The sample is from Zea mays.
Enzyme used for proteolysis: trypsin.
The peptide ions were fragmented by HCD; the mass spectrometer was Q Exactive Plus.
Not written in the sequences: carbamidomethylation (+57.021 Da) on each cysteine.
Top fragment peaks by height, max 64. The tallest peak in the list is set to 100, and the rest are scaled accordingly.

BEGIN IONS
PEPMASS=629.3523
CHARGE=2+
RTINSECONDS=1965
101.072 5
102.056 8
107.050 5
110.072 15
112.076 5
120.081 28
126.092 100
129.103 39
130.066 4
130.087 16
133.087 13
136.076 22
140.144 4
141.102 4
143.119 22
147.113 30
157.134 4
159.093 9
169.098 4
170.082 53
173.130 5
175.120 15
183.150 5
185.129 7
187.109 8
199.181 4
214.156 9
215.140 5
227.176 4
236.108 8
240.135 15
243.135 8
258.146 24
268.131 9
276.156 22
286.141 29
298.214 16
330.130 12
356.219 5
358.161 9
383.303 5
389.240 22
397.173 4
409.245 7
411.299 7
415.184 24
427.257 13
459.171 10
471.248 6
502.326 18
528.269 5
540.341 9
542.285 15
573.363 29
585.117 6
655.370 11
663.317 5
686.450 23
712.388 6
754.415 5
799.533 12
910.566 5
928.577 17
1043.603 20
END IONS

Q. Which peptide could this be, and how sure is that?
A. K(mal)DELLALIEK [high]

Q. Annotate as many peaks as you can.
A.
m/z 129.103: y1-H2O+
m/z 147.113: y1+
m/z 573.363: y5+
m/z 258.146: y2-H2O+
m/z 686.450: y6+
m/z 389.240: y3+
m/z 276.156: y2+
m/z 1043.603: y9+
m/z 502.326: y4+
m/z 928.577: y8+
m/z 130.087: y1-NH3+
m/z 298.214: internal LLA
m/z 427.257: internal ELLA
m/z 330.130: b2+
m/z 799.533: y7+
m/z 459.171: b3+
m/z 358.161: internal DEL
m/z 102.056: imm E
m/z 187.109: a1+
m/z 411.299: internal LLAL
m/z 471.248: internal DELL
m/z 356.219: internal ELL
m/z 910.566: y8-H2O+

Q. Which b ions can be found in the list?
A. b2 and b3.

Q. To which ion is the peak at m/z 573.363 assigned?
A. Peak m/z 573.363 -> y5+: the last 5 residues (ALIEK), charge 1+.

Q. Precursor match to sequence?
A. Error +2.9 ppm vs. calculated m/z 629.3505.